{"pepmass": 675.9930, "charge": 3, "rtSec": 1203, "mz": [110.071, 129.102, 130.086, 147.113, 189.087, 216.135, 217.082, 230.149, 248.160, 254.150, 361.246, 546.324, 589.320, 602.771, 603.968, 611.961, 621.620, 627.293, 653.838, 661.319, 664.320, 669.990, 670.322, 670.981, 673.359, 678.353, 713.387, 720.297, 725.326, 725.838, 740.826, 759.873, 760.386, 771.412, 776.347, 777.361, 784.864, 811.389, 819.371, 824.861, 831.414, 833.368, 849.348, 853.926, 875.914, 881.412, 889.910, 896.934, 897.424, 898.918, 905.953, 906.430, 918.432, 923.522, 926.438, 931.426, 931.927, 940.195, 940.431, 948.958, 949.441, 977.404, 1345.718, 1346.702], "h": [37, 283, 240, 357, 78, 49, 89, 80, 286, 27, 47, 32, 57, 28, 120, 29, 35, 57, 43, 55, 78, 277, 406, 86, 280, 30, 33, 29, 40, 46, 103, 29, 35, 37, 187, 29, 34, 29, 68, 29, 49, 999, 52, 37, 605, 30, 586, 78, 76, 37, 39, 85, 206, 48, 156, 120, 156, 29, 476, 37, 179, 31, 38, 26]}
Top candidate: SEMSREEQARFEANLTK (firm)
Modified residues: none
Theoretical neutral mass: 2024.9586 Da
Intensity explained: 66%
Cleavages seen: 10 of 16
Protein match: ATP synthase epsilon chain (atpC, B2UNX3)
Residues the ladder does not order: S1-E2, M3-E6, A9-R10, F11-E12
What each peak is:
- 833.368: b14^2
- 889.910: b15^2
- 940.431: b16^2
- 670.322: parent-NH3^3
- 147.113: y1
- 248.160: y2
- 129.102: y1-H2O
- 669.990: parent-H2O^3
- 130.086: y1-NH3
- 776.347: b13^2
- 931.927: b16-NH3^2
- 603.968: y15^3
- 931.426: b16-H2O^2
- 740.826: b12^2
- 217.082: b2
- 230.149: y2-H2O
- 896.934: y15-NH3^2
- 189.087: a2
- 589.320: y10^2
- 849.348: b7
- 831.414: y14-NH3^2
- 361.246: y3
- 653.838: y11^2
- 546.324: y5
- 977.404: b8
- 824.861: b14-NH3^2
- 720.297: b6
- 602.771: b10^2

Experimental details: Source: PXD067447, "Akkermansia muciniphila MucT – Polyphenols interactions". Biological source: Akkermansia muciniphila ATCC BAA-835. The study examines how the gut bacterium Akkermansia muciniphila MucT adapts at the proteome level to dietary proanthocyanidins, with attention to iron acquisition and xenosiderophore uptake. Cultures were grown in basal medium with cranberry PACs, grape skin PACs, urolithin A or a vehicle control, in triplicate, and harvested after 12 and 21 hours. Conditions of this sample: strain: MucT (ATCC BAA-835); material: cells; medium: basal medium; treatment: vehicle control; time: 12 h. The protease here was trypsin. Fragmentation was carried out by HCD, with Orbitrap Exploris 480 as the instrument.